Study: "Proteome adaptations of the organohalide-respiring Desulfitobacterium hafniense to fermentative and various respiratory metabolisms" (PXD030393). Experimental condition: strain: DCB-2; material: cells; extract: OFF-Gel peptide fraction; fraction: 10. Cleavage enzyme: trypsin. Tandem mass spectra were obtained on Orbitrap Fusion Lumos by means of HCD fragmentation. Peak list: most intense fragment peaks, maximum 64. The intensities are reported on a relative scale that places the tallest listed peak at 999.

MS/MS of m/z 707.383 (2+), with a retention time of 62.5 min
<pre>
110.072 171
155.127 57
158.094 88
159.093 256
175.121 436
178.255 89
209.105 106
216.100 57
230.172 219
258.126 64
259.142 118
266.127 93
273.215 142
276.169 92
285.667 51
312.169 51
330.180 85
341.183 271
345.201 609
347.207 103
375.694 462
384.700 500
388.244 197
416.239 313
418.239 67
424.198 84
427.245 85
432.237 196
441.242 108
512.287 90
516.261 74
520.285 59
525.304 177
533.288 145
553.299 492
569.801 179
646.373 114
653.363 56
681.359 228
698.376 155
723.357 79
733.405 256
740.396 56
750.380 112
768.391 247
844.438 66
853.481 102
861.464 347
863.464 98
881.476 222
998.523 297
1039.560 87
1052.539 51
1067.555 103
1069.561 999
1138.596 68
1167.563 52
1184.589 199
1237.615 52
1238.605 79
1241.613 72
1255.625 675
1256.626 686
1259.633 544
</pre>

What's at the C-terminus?
Arginine [R].

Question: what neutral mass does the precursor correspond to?
(m/z − 1.00728) × 2 = 1412.751 Da.

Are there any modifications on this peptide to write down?
Yes. To be listed: a TMT 6/10/11-plex tag on the N-terminus.

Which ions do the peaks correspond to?
175.121 y1 +R | 276.169 y2 +T | 347.207 y3 +A | 533.288 y4 +W | 646.373 y5 +L | 733.405 y6 +S | 861.464 y7 +Q | 998.523 y8 +H | 1069.561 y9 +A | 345.201 b1 +(+229.16)-D | 416.239 b2 +A | 553.299 b3 +H | 681.359 b4 +Q | 768.391 b5 +S | 384.700 b5^2+ | 881.476 b6 +L | 441.242 b6^2+ | 1067.555 b7 +W | 1138.596 b8 +A | 569.801 b8^2+ | 158.094 y1-NH3 | 259.142 y2-NH3 | 330.180 y3-NH3 | 516.261 y4-NH3 | 844.438 y7-NH3 | 1052.539 y9-NH3 | 750.380 b5-H2O | 375.694 b5-H2O^2+ | 863.464 b6-H2O | 432.237 b6-H2O^2+ | 388.244 a2 | 525.304 a3 | 653.363 a4 | 740.396 a5 | 853.481 a6 | 1039.560 a7 | 698.376 precursor-H2O^2+ | 209.105 int AH | 216.100 int QS | 258.126 int WA | 266.127 int HQ | 424.198 int AHQS | 110.072 Imm-H | 159.093 Imm-W | 230.172 intact tag

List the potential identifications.
(+229.16)-DAHQSLWATR (confidence 99%)

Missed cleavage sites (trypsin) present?
No missed sites.